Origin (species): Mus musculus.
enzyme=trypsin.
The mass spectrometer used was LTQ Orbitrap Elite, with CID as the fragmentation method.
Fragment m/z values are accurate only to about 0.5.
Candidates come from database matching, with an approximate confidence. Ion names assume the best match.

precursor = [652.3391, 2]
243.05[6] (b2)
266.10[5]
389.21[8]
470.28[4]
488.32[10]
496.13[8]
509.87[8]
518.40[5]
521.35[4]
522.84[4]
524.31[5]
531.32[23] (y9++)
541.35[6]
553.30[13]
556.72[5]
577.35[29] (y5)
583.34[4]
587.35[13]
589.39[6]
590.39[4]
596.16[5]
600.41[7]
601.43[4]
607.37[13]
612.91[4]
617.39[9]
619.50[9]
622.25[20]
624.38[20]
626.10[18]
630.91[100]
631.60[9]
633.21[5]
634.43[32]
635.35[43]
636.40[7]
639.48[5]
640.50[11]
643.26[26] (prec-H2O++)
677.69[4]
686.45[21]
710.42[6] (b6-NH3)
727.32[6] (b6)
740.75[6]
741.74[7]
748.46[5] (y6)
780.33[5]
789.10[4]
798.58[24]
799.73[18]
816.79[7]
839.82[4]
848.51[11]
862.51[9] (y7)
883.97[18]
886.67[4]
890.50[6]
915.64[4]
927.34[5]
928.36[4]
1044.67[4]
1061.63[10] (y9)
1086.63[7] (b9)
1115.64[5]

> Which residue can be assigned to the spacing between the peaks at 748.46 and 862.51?
The residue mass of asparagine (N) is 114.04, which matches the gap of 114.05.

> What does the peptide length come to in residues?
It has 11 residues.

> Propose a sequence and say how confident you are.
IEAQNK[Carbamyl]PFDAK
Confidence: 90%

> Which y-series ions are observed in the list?
y5, y6, y7 and y9.

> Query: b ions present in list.
b2, b6 and b9.

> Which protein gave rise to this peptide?
Myosin-4 (Myh4, Q5SX39), residues 25 to 35 (other genes whose proteins hold it: 2).